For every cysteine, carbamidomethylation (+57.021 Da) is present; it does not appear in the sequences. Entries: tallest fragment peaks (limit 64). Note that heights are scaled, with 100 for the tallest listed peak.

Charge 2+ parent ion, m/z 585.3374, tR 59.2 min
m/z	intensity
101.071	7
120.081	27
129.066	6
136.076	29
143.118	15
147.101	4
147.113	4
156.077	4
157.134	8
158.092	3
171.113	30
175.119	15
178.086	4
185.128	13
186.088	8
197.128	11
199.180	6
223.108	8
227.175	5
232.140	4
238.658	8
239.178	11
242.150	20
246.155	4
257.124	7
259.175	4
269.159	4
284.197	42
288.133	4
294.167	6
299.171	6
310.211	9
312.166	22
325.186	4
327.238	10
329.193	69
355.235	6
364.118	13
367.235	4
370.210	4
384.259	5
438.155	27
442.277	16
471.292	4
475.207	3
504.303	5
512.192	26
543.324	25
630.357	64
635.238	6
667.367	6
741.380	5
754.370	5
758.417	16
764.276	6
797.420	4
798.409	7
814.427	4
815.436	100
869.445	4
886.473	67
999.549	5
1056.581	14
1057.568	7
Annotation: 815.436 y8, 329.193 y3, 886.473 y9, 630.357 y6, 284.197 b3, 171.113 b2, 543.324 y5, 312.166 y3-NH3, 242.150 int(GLA), 758.417 y7, 442.277 y4, 175.119 y1, 143.118 a2, 1056.581 y11, 185.128 int(LA), 327.238 a4, 157.134 int(LA-CO), 186.088 int(GQ), 101.071 Q immonium, 798.409 y8-NH3, 257.124 int(AGQ), 129.066 int(AG), 355.235 b4, 299.171 int(GLAG), 999.549 y10, 232.140 y2, 797.420 y8-H2O, 869.445 y9-NH3, 370.210 int(LAGQ), 158.092 y1-NH3
Best hit: LGLAGQSTLPGR (high, 99%)
Chemical formula: C50H88N16O16
Theoretical neutral mass: 1168.6564 Da
Precursor error: +3.3 ppm
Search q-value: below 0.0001
Protein's organism: Chlamydomonas reinhardtii
Precursor neutral mass: 1168.660 Da

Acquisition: Source species: Chlamydomonas reinhardtii. Recorded for this sample: strain: 21gr (CC-1690, mt+); genotype: wild type; material: cilia. The protease used was trypsin. Acquisition details: instrument Q Exactive HF, fragmentation HCD.